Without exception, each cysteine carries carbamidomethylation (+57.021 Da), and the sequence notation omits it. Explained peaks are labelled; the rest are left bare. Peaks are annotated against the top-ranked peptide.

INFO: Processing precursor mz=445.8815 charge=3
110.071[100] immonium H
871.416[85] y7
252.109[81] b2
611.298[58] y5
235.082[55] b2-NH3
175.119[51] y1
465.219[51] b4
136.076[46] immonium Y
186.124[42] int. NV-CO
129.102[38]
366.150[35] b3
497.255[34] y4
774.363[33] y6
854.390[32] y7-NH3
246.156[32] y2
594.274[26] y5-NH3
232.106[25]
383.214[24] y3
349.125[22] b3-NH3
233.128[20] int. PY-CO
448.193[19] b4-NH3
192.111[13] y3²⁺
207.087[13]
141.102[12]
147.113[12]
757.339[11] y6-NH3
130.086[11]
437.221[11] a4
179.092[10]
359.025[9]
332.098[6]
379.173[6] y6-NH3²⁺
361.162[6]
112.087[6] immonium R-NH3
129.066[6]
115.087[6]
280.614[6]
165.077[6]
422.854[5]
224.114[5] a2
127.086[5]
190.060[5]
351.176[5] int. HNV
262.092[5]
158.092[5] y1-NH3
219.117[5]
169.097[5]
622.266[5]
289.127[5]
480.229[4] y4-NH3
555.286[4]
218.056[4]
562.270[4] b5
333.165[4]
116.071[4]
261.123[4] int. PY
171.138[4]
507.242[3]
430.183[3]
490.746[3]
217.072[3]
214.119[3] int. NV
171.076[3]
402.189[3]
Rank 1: NHNVPYNNHAR
Reliability: 99%
Elemental formula: C56H82N22O17
Mass error: -0.1 ppm
Residues whose order the peaks leave open: N1-H2

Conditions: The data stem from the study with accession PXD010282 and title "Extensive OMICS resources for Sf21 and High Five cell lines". Species in the dataset: Spodoptera frugiperda and Trichoplusia ni. Conditions of this sample: strain: Sf21; material: cells; extract: tryptic peptides, high pH reversed-phase prefractionated; method: MaxQuant Andromeda peak list, HCD FTMS. Cleaved with trypsin. Multiply charged fragments may be listed at their singly charged m/z, since the data were charge-deconvoluted.